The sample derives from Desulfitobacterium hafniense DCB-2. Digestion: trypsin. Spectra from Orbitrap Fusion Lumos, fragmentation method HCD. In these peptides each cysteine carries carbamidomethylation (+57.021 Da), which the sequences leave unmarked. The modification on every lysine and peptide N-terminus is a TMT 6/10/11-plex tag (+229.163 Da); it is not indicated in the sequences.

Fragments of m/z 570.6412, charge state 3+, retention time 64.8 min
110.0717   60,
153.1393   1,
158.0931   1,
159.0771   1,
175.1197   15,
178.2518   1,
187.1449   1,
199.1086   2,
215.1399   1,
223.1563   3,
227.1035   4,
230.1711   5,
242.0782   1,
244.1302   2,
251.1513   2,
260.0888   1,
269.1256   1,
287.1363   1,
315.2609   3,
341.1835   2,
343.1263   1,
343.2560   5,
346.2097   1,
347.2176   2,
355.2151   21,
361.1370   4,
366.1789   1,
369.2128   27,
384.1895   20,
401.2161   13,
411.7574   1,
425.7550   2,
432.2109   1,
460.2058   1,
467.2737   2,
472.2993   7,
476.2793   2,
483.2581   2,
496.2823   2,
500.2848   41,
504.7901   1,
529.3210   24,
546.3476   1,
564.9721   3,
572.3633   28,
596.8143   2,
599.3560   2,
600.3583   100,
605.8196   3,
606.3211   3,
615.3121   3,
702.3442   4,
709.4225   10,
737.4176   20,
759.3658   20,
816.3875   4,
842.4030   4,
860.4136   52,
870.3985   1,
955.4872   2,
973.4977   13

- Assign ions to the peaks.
  b4 at 600.36, immonium H at 110.07, y8 at 860.41, y4 at 500.28, a4 at 572.36, b5^2+ at 369.21, b3 at 529.32, y7 at 759.37, y3-NH3 at 384.19, b5 at 737.42, y1 at 175.12, y3 at 401.22, y9 at 973.50, a5 at 709.42, b2 at 472.30, cleaved tag at 230.17, b1 at 343.26, internal PE at 227.10, y6 at 702.34, internal TGSD at 361.14, y8-H2O at 842.40, b10^2+ isotope at 606.32, internal HI-CO at 223.16, a1 at 315.26, b10^2+ at 605.82, y5 at 615.31, b7^2+ at 476.28, y4-NH3 at 483.26, internal HI at 251.15, b6^2+ at 425.76, b10-H2O^2+ at 596.81, internal PE-CO at 199.11, b7-H2O^2+ at 467.27, y9-H2O at 955.49, y1-NH3 at 158.09, y2-NH3 at 287.14, internal IT at 215.14, internal IT-CO at 187.14, b8^2+ at 504.79, internal GSD at 260.09, internal TG at 159.08, internal GSD-H2O at 242.08

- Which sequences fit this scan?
  IEGAHITGSDVPER
How sure: 0.99